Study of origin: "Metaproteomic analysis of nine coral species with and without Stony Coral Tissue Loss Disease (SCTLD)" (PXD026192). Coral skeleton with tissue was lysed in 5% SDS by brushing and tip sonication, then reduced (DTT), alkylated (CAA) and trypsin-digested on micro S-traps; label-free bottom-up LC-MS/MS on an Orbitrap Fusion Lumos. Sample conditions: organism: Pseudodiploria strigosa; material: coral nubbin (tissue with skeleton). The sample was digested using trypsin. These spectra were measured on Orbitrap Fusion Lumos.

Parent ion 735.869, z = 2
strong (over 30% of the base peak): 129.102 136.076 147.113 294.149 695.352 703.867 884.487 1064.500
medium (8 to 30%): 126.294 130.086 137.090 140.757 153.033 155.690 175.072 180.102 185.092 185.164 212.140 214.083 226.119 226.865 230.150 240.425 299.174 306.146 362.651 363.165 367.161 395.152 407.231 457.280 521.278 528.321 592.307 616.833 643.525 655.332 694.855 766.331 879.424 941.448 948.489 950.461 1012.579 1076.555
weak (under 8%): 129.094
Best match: SSGYKDQLANLM(+15.99)K (prob. 0.99)
Specificity: one end was not made by the enzyme | Order not fixed by the main ion series: G3-Y4, D6-Q7
Explained peaks: 147.113 y1 | 294.149 y2 | 407.231 y3 | 521.278 y4 | 592.307 y5 | 948.489 y8 | 1076.555 y9 | 175.072 b2 | 395.152 b4 | 766.331 b7 | 879.424 b8 | 950.461 b9 | 1064.500 b10 | 129.102 y1-H2O | 130.086 y1-NH3 | 230.150 y2-CH4SO | 457.280 y4-CH4SO | 884.487 y8-CH4SO | 1012.579 y9-CH4SO | 214.083 b3-H2O | 367.161 a4 | 703.867 prec-CH4SO^2 | 136.076 imm(Y)